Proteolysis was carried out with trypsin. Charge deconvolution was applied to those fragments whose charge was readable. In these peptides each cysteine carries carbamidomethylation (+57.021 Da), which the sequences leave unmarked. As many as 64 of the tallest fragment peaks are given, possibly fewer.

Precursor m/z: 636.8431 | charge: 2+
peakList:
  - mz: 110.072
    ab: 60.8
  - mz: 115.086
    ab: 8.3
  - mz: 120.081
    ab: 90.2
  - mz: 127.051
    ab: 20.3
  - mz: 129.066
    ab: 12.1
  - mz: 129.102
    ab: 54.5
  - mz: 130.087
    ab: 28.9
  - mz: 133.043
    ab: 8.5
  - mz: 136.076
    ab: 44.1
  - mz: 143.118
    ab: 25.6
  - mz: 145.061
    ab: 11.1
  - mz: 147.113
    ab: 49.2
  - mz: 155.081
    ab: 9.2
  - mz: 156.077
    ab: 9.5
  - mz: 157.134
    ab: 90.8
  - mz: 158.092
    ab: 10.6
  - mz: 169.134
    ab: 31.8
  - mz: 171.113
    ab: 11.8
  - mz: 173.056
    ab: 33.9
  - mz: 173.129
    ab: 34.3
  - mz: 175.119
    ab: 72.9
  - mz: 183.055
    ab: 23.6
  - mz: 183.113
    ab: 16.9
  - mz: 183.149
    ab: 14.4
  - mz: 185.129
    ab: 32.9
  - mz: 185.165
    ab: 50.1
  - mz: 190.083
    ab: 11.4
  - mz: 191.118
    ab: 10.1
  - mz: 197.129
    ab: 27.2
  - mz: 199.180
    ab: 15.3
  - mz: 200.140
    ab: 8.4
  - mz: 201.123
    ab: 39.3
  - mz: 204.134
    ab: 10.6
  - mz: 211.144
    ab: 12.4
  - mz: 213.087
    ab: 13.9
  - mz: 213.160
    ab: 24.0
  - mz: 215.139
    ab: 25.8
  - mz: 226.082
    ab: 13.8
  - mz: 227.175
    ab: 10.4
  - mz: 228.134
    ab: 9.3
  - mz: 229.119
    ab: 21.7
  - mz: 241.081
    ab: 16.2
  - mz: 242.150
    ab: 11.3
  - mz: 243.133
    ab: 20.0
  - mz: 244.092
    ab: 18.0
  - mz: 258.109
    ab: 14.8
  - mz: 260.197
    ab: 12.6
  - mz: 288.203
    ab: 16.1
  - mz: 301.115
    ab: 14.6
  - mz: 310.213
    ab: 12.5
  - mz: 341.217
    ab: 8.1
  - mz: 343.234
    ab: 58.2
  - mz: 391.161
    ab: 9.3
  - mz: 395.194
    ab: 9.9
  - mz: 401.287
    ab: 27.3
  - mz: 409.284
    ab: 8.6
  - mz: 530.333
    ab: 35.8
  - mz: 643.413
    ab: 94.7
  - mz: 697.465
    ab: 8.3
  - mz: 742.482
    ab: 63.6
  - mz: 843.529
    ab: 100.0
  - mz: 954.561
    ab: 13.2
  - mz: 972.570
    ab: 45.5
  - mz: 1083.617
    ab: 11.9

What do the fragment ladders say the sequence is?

The 2+ precursor ion, m/z 636.8431, has neutral mass 1271.672 Da.

Series: y; read from: C-terminus; start: water plus a proton (19.018):
y1 175.119: +156.101 = R
y2 288.203: +113.084 = L/I
y3 401.287: +113.084 = L/I
y4 530.333: +129.046 = E
y5 643.413: +113.080 = L/I
y6 742.482: +99.069 = V
y7 843.529: +101.047 = T
y8 972.570: +129.041 = E
Step from the last y ion to MH+: 300.11 = a gap consistent with H + Y, or N + W

b fragments, read from the N-terminus, starting with one proton (1.007):
b2 173.056: +172.049 = a gap consistent with D + G
b3 301.115: +128.059 = Q

These singly charged ions give only part of the sequence: [gap 172.049]QETVLELLR. Any L could be I.

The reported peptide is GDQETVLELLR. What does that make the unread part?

172.049: GD, 172.048 by calculation
Whole peptide: calculated 1271.672 Da, measured 1271.672.

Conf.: 99%
Fragment matches:
a(2)	145.061
y(1)-NH3	158.092
b(2)	173.056
y(1)	175.119
y(2)	288.203
b(3)	301.115
y(3)	401.287
y(4)	530.333
y(5)	643.413
y(6)	742.482
y(7)	843.529
y(8)-H2O	954.561
y(8)	972.570